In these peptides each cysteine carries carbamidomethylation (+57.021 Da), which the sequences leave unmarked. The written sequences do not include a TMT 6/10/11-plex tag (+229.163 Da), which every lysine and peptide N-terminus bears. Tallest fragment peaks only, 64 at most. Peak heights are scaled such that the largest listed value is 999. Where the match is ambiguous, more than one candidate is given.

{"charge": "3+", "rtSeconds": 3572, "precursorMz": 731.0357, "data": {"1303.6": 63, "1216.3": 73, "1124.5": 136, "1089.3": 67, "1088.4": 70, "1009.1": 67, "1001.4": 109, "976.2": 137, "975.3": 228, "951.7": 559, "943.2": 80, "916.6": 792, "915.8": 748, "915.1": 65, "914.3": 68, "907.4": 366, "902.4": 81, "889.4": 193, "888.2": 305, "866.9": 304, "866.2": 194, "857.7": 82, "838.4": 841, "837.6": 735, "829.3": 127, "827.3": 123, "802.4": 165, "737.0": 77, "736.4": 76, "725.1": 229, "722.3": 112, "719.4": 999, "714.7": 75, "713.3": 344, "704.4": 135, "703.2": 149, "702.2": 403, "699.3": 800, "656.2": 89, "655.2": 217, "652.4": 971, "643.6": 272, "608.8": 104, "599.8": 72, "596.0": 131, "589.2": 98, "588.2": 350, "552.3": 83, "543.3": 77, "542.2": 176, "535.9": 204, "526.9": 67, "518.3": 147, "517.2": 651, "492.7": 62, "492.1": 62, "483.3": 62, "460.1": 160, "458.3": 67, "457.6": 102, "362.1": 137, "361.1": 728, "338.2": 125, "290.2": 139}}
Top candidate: QALLGDSSSQSWNAGVADR (0.99)
Formula: C89[13C]4H148N27[15N]O33; Mass error: -0.7 ppm; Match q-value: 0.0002; Order not fixed by the main ion series: Q1-L3, G5-D6
Interpreted peaks:
b11++ 652.4
b14++ 838.4
b16++ 915.8
y3+ 361.1
y5+ 517.2
b17++ 951.7
y7+ 702.2
y6+ 588.2
y8+ 888.2
b15++ 866.9
parent-H2O+++ 725.1
y9+ 975.3
b4+ 655.2
b9-H2O++ 535.9
y8+ iso1 889.4
b3+ 542.2
b13++ 802.4
y4+ 460.1
y7+ iso1 703.2
y5+ iso1 518.3
y2+ 290.2
y9+ iso1 976.2
y3+ iso1 362.1
y11++ 596.0
b6+ 827.3
b8+ 1001.4
b10++ 608.8
y6+ iso1 589.2
b4+ iso1 656.2
y10++ 552.3
b3+ iso1 543.3
b12-H2O++ 736.4
b10+ 1216.3
b10-H2O++ 599.8
b9+ 1088.4
b7+ 914.3
b18++ 1009.1
b11+ 1303.6

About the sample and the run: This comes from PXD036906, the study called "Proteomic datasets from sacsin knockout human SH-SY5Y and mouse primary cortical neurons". The analysed material came from Mus musculus. Enzymatic digestion was performed using trypsin. Peptide fragmentation: CID. The fragment scans are low resolution (about ±0.5 m/z).